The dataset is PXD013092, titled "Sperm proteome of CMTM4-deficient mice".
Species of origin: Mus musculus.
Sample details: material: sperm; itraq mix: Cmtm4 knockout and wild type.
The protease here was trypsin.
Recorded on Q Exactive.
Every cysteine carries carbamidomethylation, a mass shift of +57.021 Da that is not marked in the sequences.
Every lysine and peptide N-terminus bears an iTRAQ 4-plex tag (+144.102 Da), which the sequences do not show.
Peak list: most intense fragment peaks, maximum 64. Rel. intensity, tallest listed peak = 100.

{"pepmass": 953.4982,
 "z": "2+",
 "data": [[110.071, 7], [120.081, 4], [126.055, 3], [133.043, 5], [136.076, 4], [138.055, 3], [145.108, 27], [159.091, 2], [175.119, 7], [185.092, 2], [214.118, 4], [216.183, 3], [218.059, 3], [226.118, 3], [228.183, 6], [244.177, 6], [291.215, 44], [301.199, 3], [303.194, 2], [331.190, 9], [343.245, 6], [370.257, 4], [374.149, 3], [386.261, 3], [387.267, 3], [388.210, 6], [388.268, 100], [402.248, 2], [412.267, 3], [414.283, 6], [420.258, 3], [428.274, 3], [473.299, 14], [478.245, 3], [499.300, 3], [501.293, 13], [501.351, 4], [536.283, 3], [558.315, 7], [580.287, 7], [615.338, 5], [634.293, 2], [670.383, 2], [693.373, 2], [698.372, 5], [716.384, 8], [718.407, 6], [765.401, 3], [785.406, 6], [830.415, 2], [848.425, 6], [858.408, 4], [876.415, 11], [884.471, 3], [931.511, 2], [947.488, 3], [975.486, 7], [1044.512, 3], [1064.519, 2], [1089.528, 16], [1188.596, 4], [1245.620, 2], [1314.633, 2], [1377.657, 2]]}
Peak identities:
291.215,y1 +K
388.268,y2 +P
501.351,y3 +I
718.407,y5 +GC
931.511,y7 +NV
331.190,b1 +W
388.210,b2 +G
501.293,b3 +L
558.315,b4 +G
615.338,b5 +G
716.384,b6 +T
876.415,b7 +C
975.486,b8 +V
1089.528,b9 +N
1188.596,b10 +V
1245.620,b11 +G
370.257,y2-H2O
698.372,b6-H2O
858.408,b7-H2O
303.194,a1
473.299,a3
848.425,a7
947.488,a8
214.118,int VN
218.059,int GC
374.149,int CVN
133.043,C(cam) immonium
159.091,W immonium
145.108,intact tag
Best hit: WGLGGTCVNVGCIPK [firm]
Elemental formula: C78[13C]6H136N22[15N]2O22S2 | Calculated mass: 1904.9844 Da | Matched intensity: 72% | Neutral mass: 1904.982 Da